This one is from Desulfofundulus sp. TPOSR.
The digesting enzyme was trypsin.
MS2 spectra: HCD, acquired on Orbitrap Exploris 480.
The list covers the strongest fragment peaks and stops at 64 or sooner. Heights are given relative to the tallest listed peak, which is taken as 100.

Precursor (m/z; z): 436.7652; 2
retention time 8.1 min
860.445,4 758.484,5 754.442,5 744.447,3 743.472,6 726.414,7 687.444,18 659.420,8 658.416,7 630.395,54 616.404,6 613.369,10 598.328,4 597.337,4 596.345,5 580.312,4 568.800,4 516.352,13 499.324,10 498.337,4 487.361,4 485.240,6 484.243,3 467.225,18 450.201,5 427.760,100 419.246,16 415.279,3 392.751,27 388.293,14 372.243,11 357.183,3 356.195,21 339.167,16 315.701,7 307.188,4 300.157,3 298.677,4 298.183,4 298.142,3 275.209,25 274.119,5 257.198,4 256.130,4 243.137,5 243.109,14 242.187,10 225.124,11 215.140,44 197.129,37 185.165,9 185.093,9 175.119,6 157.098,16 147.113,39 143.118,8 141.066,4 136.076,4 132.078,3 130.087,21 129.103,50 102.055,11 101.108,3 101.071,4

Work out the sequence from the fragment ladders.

Precursor (2+) at m/z 436.7652: neutral mass 871.516 Da.

Stepping through the y ions from the C-terminus, beginning from water plus a proton (19.018):
y1 147.113: +128.095 = K
y2 275.209: +128.096 = K
y3 388.293: +113.084 = L/I
y4 516.352: +128.059 = Q
y5 630.395: +114.043 = N
y6 743.472: +113.077 = L/I
Last y ion to whole peptide (MH+): 129.05 = E

The b series goes from the N-terminus, and its starting value is a proton (1.007):
b2 243.137: +242.130 = perhaps E + L/I, or K + N (order unknown)
b3 357.183: +114.046 = N
b4 485.240: +128.057 = Q
b5 598.328: +113.088 = L/I
b6 726.414: +128.086 = K
Mass difference, last b ion to MH+ minus H2O: 128.10 = K

For the matched peptide, ELNQLKK, the calculated mass is 871.513 Da. Caveat: nothing in these steps tells L from I.

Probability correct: 0.99
Ions assigned:
ion	m/z
parent-H2O(2+)	427.760
y5	630.395
y1-H2O	129.103
a2	215.140
y1	147.113
y2	275.209
int. LNQ	356.195
y1-NH3	130.087
b4-H2O	467.225
b3-H2O	339.167
y3	388.293
int. NQ	243.109
y4	516.352
b2-H2O	225.124
y6(2+)	372.243
a1	102.055
y5-NH3	613.369
y4-NH3	499.324
int. LK	242.187
b6	726.414
y5(2+)	315.701
y6	743.472
b4	485.240
b2	243.137
b5-H2O	580.312
y5-NH3(2+)	307.188
y2-H2O	257.198
Q immonium	101.071
b5	598.328
b3	357.183
K immonium	101.108